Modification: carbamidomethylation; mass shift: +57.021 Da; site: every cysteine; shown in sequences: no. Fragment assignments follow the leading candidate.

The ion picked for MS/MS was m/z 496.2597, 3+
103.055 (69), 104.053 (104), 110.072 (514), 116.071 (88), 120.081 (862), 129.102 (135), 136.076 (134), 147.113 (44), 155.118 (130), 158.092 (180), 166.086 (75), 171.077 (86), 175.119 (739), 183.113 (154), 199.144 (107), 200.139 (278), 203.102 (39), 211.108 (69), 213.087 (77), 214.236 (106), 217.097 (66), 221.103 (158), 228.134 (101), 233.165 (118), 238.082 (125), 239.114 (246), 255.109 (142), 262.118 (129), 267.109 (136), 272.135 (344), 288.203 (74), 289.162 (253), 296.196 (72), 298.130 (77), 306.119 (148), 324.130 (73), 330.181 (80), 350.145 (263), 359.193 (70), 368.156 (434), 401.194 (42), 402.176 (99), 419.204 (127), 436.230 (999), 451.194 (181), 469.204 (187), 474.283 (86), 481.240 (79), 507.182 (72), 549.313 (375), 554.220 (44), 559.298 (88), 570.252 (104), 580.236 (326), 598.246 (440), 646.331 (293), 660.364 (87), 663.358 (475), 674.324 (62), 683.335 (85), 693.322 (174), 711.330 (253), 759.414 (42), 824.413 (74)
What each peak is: 175.12 is y1; 289.16 is y2; 436.23 is y3; 549.31 is y4; 663.36 is y5; 368.16 is b3; 469.20 is b4; 598.25 is b5; 711.33 is b6; 824.41 is b7; 158.09 is y1-NH3; 272.14 is y2-NH3; 419.20 is y3-NH3; 646.33 is y5-NH3; 759.41 is y6-NH3; 213.09 is b2-H2O; 350.15 is b3-H2O; 451.19 is b4-H2O; 580.24 is b5-H2O; 693.32 is b6-H2O; 203.10 is a2; 570.25 is a5; 683.34 is a6; 200.14 is int LN-CO; 221.10 is int HT-H2O; 228.13 is int LN; 239.11 is int HT; 262.12 is int FN; 267.11 is int EH; 481.24 is int HTEL; 110.07 is imm H; 120.08 is imm F
Candidates, best first:
* TEHTELLNIFNR (0.99)
Explained intensity: 75%
Backbone bonds with an ion: 9 of 11
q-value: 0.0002
Protein: Flavohemoprotein (YHB1, P39676)
Protein positions: 34-45
Taxon: Saccharomyces cerevisiae

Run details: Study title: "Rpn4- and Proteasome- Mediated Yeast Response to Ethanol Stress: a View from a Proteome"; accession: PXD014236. The sample was prepared from Saccharomyces cerevisiae. The sample: medium: YPD. Digestion was done with trypsin. Instrument = Q Exactive HF.